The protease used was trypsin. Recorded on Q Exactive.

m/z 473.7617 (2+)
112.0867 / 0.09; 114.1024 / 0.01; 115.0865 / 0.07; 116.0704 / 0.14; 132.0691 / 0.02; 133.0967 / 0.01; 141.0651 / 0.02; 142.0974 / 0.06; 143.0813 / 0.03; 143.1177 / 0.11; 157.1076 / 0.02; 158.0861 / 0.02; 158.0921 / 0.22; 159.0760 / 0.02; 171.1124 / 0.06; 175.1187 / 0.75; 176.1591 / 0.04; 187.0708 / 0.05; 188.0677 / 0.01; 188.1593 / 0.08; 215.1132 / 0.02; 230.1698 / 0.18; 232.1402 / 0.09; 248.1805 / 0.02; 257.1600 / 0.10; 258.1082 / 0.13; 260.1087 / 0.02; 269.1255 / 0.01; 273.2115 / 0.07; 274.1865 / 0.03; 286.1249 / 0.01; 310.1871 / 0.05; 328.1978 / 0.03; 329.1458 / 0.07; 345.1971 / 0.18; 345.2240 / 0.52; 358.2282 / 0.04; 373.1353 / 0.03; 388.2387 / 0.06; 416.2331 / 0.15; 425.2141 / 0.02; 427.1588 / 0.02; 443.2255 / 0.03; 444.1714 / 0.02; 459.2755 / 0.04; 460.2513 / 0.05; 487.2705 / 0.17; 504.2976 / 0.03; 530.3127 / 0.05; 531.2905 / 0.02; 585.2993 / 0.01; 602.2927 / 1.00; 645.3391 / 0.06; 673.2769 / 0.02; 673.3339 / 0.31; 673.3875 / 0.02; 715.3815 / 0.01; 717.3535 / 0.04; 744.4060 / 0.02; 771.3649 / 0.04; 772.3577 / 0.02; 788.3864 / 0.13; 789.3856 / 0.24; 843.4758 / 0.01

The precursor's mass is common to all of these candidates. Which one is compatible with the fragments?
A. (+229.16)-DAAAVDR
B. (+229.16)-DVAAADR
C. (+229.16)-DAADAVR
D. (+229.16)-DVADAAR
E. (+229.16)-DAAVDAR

Chosen: C ((+229.16)-DAADAVR). Matched b and y ions: 6 for A, 2 for B, 10 for C, 2 for D and 6 for E.

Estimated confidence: confident
Fragment annotation:
- b4, 602.29
- y1, 175.12
- y3, 345.22
- b5, 673.33
- y1-NH3, 158.09
- b1, 345.20
- intact tag, 230.17
- b3, 487.27
- b2, 416.23
- int(AAD), 258.11
- int(AV-CO), 143.12
- y2-NH3, 257.16
- imm. R-NH3, 112.09
- int(AADA), 329.15
- int(AA-CO), 115.09
- a2, 388.24
- int(AV), 171.11
- a5, 645.34
- int(AD), 187.07
- y4, 460.25
- a3, 459.28
- y4-NH3, 443.23
- y2, 274.19
- y3-NH3, 328.20
- int(AA), 143.08
- int(AD-CO), 159.08
- y5, 531.29
- y1-H2O, 157.11
- y6-NH3, 585.30